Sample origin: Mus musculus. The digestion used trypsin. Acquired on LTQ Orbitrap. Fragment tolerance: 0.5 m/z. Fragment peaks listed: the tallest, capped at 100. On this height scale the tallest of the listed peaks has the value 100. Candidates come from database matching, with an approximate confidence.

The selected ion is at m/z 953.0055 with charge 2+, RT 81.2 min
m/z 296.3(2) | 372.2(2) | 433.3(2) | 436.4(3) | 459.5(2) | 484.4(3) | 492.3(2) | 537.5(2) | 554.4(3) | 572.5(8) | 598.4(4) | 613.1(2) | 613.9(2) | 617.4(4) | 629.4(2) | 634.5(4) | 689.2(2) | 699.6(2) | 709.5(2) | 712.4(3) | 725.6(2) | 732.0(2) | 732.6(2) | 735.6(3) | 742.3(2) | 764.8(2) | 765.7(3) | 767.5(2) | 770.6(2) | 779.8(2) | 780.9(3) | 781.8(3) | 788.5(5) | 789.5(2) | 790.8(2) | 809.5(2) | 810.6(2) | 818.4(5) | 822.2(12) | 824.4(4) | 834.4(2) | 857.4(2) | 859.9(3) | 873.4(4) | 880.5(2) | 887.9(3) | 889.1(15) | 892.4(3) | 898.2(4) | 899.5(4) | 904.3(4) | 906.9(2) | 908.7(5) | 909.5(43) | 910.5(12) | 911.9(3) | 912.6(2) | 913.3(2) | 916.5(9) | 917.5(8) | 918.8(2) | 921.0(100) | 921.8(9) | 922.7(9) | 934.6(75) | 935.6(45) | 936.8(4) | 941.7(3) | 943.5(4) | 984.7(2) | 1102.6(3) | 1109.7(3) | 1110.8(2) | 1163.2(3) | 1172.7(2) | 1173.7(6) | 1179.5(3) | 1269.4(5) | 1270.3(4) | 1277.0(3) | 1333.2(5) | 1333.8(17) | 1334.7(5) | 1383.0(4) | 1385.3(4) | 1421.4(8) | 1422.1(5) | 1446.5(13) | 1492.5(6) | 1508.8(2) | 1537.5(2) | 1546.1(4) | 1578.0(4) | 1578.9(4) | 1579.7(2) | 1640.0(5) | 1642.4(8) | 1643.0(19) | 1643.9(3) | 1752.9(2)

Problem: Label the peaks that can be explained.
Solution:
* 484.4 = y4
* 873.4 = y7 +M[Oxidation]LE
* 1102.6 = y9 +TQ
* 1173.7 = y10 +A
* 1333.8 = y11 +C[Carbamidomethyl]
* 1446.5 = y12 +I
* 1643.0 = y14 +PV
* 822.2 = y14(2+)
* 889.1 = y15(2+) +K[Label:13C(6)]
* 459.5 = b5
* 572.5 = b6 +I
* 732.6 = b7 +C[Carbamidomethyl]
* 1179.5 = b11
* 1508.8 = b14 +LES
* 1640.0 = b15 +M
* 1752.9 = b16 +I
* 709.5 = y6-17
* 554.4 = b6-18
* 1334.7 = y11 isotope
* 1643.9 = y14 isotope

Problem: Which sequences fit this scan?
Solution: AGK[Label:13C(6)]PVIC[Carbamidomethyl]ATQM[Oxidation]LESMIK[Label:13C(6)] (prob. 95%)

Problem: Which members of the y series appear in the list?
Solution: y4, y7, y9, y10, y11, y12, y14 and y15.

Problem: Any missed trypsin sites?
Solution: Zero.

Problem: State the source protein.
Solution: Pyruvate kinase PKM (Pkm, P52480), residues 320 to 336.

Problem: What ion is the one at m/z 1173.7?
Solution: The peak at m/z 1173.7 is assigned to y10, which represents the last 10 residues (ATQMLESMIK), charge 1+.